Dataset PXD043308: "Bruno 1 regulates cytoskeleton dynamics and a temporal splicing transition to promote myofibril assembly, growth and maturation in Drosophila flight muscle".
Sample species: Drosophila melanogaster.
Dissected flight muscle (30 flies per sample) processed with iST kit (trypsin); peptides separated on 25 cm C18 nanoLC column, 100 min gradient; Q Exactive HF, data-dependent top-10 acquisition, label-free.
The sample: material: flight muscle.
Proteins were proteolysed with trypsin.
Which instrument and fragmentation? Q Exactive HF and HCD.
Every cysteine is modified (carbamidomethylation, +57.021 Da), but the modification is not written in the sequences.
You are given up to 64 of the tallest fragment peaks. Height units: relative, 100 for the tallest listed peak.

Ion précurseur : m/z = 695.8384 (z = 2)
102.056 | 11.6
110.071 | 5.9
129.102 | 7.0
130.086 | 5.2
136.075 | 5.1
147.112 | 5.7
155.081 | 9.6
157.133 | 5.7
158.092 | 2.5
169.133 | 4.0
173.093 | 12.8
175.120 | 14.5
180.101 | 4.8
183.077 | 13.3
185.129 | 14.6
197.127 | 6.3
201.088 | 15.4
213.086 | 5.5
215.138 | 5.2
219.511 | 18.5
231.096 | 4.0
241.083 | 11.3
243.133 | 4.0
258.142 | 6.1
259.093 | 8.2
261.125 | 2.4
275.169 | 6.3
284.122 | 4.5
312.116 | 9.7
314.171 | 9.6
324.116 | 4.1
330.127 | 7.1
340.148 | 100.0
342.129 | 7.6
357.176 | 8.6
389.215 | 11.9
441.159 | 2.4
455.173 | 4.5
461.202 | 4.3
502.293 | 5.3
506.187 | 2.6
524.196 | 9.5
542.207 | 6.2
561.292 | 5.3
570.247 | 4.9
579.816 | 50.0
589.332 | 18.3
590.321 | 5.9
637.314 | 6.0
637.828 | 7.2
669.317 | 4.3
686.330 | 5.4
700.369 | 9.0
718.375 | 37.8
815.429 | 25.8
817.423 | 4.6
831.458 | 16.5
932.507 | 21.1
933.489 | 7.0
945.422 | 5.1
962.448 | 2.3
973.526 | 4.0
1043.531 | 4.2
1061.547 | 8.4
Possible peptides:
1) EAEETIESLNQK (confidence 99%)
Chemical formula: C57H95N15O25; Error: -0.1 ppm; Precursor neutral mass: 1389.662 Da; Termini: one end was not made by the enzyme; Order not fixed by the main ion series: E1-A2
Assigned peaks:
147.11: y1
275.17: y2
389.22: y3
502.29: y4
589.33: y5
718.38: y6
831.46: y7
932.51: y8
1061.55: y9
201.09: b2
330.13: b3
129.10: y1-H2O
130.09: y1-NH3
258.14: y2-NH3
700.37: y6-H2O
1043.53: y9-H2O
183.08: b2-H2O
312.12: b3-H2O
441.16: b4-H2O
542.21: b5-H2O
102.06: a1
173.09: a2